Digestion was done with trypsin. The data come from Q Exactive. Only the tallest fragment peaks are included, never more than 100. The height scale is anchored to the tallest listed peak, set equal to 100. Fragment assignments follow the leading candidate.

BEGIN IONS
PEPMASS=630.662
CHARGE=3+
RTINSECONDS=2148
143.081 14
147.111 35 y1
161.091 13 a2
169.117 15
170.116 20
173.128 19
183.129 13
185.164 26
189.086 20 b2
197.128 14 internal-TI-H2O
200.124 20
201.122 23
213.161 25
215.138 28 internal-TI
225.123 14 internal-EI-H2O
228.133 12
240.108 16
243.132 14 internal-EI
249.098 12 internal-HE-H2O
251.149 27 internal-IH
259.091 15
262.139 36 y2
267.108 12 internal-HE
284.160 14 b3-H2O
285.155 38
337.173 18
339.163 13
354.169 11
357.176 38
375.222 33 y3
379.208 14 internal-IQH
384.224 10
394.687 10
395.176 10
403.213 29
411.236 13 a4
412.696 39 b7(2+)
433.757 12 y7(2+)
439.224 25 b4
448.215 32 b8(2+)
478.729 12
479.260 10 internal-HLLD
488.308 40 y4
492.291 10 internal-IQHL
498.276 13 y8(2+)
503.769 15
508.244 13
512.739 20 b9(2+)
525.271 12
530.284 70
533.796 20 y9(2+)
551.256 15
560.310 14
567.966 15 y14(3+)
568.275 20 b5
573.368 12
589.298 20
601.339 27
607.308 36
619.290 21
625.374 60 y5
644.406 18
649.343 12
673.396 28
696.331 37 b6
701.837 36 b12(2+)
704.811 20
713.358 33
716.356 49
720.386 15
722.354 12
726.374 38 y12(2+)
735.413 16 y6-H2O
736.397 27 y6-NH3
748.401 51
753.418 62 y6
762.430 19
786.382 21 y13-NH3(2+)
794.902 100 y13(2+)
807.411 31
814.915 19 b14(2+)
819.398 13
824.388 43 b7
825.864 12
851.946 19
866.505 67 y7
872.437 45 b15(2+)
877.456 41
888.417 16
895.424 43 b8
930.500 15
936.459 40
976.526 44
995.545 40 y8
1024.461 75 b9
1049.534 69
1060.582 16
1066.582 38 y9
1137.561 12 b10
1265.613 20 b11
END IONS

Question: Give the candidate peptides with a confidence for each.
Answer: STIHEQQAEIQHLLDK (99%)